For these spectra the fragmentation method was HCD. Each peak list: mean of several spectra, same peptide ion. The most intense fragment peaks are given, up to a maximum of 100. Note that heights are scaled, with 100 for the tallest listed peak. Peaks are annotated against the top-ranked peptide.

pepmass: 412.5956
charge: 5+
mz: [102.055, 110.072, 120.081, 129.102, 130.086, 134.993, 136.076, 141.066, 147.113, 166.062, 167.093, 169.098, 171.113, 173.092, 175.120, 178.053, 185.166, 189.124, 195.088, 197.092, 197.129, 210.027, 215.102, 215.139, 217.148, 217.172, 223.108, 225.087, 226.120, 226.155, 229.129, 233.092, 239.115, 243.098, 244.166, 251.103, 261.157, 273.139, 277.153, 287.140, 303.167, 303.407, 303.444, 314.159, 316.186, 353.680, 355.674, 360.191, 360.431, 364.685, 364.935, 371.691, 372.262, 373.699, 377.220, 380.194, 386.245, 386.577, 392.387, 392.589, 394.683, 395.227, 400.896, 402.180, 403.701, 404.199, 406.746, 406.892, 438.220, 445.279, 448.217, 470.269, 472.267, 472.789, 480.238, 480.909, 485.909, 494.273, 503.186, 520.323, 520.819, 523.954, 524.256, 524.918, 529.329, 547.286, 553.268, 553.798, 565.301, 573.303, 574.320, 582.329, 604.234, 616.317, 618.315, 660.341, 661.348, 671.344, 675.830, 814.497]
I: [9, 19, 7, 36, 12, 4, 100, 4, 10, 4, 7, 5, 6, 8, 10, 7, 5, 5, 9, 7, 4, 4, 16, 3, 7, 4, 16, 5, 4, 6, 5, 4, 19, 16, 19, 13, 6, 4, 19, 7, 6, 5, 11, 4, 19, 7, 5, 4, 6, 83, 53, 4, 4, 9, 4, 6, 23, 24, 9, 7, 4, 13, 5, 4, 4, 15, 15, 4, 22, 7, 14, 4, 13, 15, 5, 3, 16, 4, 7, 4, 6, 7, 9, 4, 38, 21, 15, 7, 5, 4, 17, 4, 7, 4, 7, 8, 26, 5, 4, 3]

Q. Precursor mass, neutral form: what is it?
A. 2057.942 Da, where the mass equals 5 times (m/z − 1.00728).

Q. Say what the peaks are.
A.
mz,ion
102.06,imm E
110.07,imm H
136.08,imm Y
175.12,y1
239.12,b2
316.19,y5(2+)
373.70,y6(2+)
392.39,y15(5+)
392.59,y15(5+) 13C
402.18,b3
438.22,y7(2+)
485.91,y11(3+)
503.19,int HYSD
553.27,y13(3+)
604.23,b5

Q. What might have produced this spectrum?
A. THYSDTRWHEDSVRNR
Probability: 99%
Close rivals: none close